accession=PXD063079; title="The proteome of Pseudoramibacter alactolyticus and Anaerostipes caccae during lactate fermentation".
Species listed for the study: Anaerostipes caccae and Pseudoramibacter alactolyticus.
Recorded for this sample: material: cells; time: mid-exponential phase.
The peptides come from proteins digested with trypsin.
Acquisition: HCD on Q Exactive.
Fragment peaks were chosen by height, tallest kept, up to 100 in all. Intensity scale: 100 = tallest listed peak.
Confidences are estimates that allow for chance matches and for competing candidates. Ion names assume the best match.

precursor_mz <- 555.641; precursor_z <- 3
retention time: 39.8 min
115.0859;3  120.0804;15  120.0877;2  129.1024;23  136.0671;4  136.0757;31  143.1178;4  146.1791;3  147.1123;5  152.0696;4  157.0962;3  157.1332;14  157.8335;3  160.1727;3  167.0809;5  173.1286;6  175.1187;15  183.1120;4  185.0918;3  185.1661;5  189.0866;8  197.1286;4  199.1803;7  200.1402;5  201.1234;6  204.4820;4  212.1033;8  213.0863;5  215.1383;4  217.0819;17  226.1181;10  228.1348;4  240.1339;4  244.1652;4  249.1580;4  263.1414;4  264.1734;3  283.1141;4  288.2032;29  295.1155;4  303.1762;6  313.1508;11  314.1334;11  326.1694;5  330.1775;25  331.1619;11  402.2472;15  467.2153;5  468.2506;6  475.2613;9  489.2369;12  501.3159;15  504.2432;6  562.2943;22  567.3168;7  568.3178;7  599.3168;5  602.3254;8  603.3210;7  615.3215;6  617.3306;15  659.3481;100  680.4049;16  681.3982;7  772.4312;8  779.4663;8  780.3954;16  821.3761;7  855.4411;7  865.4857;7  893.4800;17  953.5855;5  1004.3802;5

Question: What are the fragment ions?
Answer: 175.1187 y(1)+ +R; 475.2613 y(4)+ +AQT; 562.2943 y(5)+ +S; 659.3481 y(6)+ +P; 330.1775 y(6)++; 772.4312 y(7)+ +L; 504.2432 b(4)+; 617.3306 b(5)+ +L; 780.3954 b(6)+ +Y; 893.4800 b(7)+ +L; 599.3168 b(5)-H2O+; 264.1734 a(2)+; 865.4857 a(7)+; 326.1694 internal PDL; 489.2369 internal YPDL; 136.0757 imm(Y)

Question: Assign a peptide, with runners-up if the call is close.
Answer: KYPDLYLLPSAQTR 0.99

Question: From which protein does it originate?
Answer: Septum site-determining protein MinD (minD, B0M9U0, Anaerostipes caccae), residues 79 to 92.